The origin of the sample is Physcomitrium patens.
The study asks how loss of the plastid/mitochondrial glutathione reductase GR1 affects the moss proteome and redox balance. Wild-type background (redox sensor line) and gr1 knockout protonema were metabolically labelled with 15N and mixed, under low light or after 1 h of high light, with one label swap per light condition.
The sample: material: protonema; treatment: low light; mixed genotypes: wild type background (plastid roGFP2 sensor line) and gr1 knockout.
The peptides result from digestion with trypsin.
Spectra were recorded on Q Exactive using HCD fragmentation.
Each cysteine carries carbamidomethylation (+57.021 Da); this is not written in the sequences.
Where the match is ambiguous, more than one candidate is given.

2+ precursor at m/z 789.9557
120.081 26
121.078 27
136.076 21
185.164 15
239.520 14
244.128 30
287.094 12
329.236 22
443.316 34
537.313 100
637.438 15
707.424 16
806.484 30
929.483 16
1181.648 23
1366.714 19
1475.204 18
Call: VLGQFDLVGIPPAPR
Match confidence: probable, 90%
Share of listed intensity explained: 48%
Bonds covered: 4 of 14
Precursor neutral mass: 1577.897 Da
Peaks accounted for: [(120.08, "imm(F)"), (185.16, "a2"), (537.31, "y5"), (707.42, "y7"), (806.48, "y8"), (1181.65, "y11")]